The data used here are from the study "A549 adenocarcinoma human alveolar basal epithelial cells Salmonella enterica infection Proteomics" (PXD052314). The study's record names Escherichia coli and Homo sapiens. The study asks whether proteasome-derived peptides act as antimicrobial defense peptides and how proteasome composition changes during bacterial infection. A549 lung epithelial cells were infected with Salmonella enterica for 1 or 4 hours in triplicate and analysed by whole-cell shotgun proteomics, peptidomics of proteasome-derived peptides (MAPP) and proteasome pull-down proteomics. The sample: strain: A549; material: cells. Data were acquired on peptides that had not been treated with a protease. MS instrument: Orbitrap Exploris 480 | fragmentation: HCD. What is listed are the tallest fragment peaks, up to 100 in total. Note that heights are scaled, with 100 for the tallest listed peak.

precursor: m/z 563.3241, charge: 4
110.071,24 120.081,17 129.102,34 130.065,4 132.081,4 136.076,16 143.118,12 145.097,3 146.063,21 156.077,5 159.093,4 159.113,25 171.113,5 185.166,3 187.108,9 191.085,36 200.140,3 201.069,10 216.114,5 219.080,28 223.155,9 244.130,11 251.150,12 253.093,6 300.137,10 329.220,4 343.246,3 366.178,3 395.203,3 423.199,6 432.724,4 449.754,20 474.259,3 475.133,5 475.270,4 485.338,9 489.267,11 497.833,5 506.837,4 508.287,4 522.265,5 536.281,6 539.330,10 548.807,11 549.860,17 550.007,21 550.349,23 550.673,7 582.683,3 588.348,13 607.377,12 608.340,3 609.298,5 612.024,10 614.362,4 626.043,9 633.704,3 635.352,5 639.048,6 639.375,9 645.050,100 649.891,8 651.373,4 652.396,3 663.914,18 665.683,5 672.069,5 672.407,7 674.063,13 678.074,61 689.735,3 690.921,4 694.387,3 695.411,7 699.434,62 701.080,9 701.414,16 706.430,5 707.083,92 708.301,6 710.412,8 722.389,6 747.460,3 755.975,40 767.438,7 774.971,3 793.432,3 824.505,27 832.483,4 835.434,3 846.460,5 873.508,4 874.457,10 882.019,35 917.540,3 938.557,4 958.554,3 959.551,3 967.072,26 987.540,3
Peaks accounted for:
110.07 immonium H
143.12 internal-GI-CO
159.11 internal-SV-CO
171.11 internal-GI
187.11 internal-SV
191.09 a2
201.07 b2-H2O
219.08 b2
223.16 internal-HL-CO
244.13 internal-SVG
251.15 internal-HL
253.09 internal-DH
300.14 b3-H2O
366.18 internal-IDH
423.20 internal-GIDH
485.34 y8++
549.86 y9++
550.01 y14+++
588.35 y15+++
607.38 y10++
626.04 y16+++
645.05 y17+++
663.91 y11++
678.07 y18+++
690.92 y12-NH3++
699.43 y12++
707.08 y19+++
747.46 y13-NH3++
755.98 y13++
824.51 y14++
873.51 y15-NH3++
882.02 y15++
938.56 y16++
958.55 y17-NH3++
967.07 y17++
Peptide candidates:
#1 MSVGIDHLALDEIKKRGIRV: 99%
Modified residues: none; Monoisotopic mass: 2249.2678 Da; Error: -0.2 ppm; Cleavages seen: 12 of 19; Species: Homo sapiens; Precursor neutral mass: 2249.267 Da; Order not shown by the fragments: I13-V20